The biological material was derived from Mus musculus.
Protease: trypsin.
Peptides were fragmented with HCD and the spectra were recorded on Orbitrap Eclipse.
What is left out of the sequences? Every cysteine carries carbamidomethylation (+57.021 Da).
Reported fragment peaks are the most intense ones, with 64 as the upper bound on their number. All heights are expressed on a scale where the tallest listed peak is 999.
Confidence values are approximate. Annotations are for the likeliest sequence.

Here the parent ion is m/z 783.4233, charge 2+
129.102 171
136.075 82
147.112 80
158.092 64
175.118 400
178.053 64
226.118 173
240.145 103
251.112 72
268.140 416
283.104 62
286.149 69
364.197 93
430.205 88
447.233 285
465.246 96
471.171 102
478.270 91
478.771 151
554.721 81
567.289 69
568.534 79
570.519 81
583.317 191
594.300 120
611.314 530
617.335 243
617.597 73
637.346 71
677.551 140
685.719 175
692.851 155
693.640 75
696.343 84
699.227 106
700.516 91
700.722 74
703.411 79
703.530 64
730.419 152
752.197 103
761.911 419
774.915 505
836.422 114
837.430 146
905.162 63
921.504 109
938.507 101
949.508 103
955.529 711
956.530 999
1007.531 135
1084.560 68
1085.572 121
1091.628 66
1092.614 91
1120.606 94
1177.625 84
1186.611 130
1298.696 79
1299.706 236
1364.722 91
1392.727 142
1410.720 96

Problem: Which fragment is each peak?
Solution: 175.118 y1; 447.233 y4; 617.335 y6; 730.419 y7; 955.529 y9; 478.270 y9²⁺; 1298.696 y12; 268.140 b2; 611.314 b5; 836.422 b7; 949.508 b8; 158.092 y1-NH3; 286.149 y2-NH3; 430.205 y4-NH3; 938.507 y9-NH3; 251.112 b2-NH3; 364.197 b3-NH3; 465.246 b4-NH3; 240.145 a2; 583.317 a5; 774.915 p-NH3²⁺; 226.118 internal PQ

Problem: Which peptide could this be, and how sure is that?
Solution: (-17.03)-QRLTEPQLGLGSQR [high]

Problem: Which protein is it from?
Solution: Stromal interaction molecule 1 (Stim1, P70302), residues 501 to 514.

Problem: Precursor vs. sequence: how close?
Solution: We calculate m/z 783.4234, so the error is -0.1 ppm.